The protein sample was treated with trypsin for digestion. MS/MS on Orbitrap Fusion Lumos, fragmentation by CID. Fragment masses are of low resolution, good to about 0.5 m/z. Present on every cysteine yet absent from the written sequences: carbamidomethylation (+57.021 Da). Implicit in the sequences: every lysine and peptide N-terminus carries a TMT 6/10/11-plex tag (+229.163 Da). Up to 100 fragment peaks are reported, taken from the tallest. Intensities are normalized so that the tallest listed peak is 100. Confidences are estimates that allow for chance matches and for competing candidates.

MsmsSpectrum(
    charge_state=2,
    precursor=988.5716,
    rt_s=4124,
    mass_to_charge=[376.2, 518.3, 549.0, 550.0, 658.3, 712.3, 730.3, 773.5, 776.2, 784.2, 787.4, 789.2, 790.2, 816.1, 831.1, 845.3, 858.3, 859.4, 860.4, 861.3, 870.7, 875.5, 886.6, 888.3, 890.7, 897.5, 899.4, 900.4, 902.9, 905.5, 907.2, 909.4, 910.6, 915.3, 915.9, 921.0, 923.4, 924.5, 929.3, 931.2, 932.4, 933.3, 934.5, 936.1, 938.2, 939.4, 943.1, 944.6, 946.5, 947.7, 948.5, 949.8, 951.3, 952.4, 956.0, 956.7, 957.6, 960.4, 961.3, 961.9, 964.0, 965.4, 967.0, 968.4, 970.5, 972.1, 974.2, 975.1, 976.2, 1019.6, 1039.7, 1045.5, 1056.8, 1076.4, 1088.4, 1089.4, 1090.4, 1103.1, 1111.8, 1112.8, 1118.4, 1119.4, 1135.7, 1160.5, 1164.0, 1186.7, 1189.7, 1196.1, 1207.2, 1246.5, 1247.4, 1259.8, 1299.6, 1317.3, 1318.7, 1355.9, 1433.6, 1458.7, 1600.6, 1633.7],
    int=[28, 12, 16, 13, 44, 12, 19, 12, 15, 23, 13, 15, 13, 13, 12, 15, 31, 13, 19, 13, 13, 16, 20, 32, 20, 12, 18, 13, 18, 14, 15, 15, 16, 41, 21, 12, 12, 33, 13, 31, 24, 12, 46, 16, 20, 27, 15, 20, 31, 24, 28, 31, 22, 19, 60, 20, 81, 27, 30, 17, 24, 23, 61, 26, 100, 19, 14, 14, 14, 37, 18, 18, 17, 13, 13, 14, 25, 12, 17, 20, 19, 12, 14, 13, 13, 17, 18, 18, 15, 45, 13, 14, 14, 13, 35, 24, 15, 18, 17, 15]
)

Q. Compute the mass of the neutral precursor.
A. Subtract 1.00728 from the m/z and multiply the result by 2: 1975.129 Da.

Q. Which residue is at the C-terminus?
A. Lysine, i.e. K.

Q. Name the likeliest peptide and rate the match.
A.
#1 LTVDEAVSSDLVAAK - 99%

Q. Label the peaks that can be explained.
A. y1+ = 376.2 | y3+ = 518.3 | b4+ = 658.3 | y5+ = 730.3 | b5+ = 787.4 | b6+ = 858.3 | b6+ isotope = 859.4 | b7-H2O+ = 939.4 | b7+ = 957.6 | y8+ = 1019.6 | y9+ = 1118.4 | y9+ isotope = 1119.4 | y10+ = 1189.7 | b10+ = 1246.5 | b10+ isotope = 1247.4 | y11+ = 1318.7 | y12+ = 1433.6 | b12+ = 1458.7 | y14+ = 1633.7